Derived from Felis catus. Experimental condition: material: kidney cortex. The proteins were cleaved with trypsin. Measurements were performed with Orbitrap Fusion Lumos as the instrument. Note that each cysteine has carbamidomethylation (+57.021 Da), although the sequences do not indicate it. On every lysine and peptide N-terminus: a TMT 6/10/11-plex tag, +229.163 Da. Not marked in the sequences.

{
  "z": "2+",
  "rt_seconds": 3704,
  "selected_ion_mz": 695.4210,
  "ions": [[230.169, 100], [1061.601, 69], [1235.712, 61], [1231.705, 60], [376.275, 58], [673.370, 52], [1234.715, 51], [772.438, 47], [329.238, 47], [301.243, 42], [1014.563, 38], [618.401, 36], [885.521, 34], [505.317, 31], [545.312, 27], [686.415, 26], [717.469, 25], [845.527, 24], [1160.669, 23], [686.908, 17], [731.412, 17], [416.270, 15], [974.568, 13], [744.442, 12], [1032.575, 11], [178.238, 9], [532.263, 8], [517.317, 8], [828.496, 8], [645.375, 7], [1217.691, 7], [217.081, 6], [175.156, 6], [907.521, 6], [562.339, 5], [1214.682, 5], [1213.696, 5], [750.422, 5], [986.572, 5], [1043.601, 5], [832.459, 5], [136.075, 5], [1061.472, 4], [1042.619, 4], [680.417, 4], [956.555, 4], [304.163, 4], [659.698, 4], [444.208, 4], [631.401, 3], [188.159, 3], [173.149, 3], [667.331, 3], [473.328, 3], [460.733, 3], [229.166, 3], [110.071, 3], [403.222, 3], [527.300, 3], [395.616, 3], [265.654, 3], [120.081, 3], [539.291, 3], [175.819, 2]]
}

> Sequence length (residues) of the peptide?
Length: 8 residues.

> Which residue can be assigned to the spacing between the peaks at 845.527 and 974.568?
With a residue mass of 129.043, glutamate (E) matches the gap of 129.041.

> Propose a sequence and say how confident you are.
VSEQVLEK (prob. 0.99)

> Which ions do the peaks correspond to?
cleaved tag 230.169
y7 1061.601
y1 376.275
b4 673.370
b5 772.438
b1 329.238
a1 301.243
b7 1014.563
y3 618.401
b6 885.521
y2 505.317
b3 545.312
precursor-18^2 686.415
y4 717.469
y5 845.527
precursor-17^2 686.908
b2 416.270
y6 974.568
a5 744.442
a3 517.317
y5-17 828.496
a4 645.375
int SE 217.081
a7 986.572
y6-18 956.555
int SEQV 444.208
b3-18 527.300

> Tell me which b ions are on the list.
b1, b2, b3, b4, b5, b6 and b7.